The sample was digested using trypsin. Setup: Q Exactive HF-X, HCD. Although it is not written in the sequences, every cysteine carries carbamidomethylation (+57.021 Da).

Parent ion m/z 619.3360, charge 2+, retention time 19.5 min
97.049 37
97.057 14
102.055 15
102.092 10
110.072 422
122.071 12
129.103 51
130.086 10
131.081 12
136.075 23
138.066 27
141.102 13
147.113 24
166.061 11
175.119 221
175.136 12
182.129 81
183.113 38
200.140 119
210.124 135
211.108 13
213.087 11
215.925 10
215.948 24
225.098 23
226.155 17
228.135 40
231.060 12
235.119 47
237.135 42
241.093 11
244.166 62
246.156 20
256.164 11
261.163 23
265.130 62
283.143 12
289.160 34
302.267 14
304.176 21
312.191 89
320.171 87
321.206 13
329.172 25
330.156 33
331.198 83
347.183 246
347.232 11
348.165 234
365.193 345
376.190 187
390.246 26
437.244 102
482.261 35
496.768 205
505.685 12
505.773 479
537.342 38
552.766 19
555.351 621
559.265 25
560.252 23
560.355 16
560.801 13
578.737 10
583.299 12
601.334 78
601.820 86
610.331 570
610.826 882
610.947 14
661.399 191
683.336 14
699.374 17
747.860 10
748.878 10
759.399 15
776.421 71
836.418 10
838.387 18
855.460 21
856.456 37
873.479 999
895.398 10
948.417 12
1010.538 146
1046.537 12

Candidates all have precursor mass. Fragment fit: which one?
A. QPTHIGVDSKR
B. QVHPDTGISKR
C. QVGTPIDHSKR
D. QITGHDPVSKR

Option: B; peptide: QVHPDTGISKR.

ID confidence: 0.99
Fragment matches:
  175.119 y1
  390.246 y3
  560.355 y5
  661.399 y6
  776.421 y7
  873.479 y8
  437.244 y8++
  1010.538 y9
  505.773 y9++
  228.135 b2
  365.193 b3
  759.399 y7-NH3
  856.456 y8-NH3
  496.768 y9-H2O++
  210.124 b2-H2O
  211.108 b2-NH3
  347.183 b3-H2O
  348.165 b3-NH3
  559.265 b5-H2O
  560.252 b5-NH3
  200.140 a2
  610.331 parent-H2O++
  610.826 parent-NH3++
  213.087 internal-PD
  235.119 internal-HP
  237.135 internal-VH
  110.072 immonium H